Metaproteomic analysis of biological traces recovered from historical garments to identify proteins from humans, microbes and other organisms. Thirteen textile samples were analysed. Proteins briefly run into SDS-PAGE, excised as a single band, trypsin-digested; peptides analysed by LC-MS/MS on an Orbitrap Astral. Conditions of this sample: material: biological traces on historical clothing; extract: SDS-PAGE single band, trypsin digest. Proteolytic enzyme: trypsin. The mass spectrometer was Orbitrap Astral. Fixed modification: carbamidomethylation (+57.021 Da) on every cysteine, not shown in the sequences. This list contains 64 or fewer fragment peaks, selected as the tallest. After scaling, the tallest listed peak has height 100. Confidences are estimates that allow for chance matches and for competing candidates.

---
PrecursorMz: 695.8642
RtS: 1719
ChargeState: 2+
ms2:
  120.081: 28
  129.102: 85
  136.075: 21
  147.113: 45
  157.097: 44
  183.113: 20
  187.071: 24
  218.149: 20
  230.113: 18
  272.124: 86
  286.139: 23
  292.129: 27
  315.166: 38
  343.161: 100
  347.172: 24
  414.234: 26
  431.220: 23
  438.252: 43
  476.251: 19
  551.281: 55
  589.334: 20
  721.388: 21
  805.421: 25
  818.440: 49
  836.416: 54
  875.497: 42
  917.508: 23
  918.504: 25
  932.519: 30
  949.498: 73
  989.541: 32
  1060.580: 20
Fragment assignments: y1 at 147.113; y2 at 218.149; y5 at 551.281; y7 at 721.388; y8 at 836.416; y9 at 949.498; b2 at 157.097; b3 at 272.124; b4 at 343.161; y4-18 at 476.251; a2 at 129.102; a4 at 315.166; internal DA at 187.071; internal VDA at 286.139; Imm-F at 120.081
Top hit: GVDAVIDAVGFEAK
How sure: very high, 99%
Alternatives: n/a
Calculated mass: 1389.7140 Da
Matched intensity: 60%
Bond coverage: 9 of 13
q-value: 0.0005
Neutral mass: 1389.714 Da
Order not fixed by the main ion series: G1-V2, A8-V9, G10-E12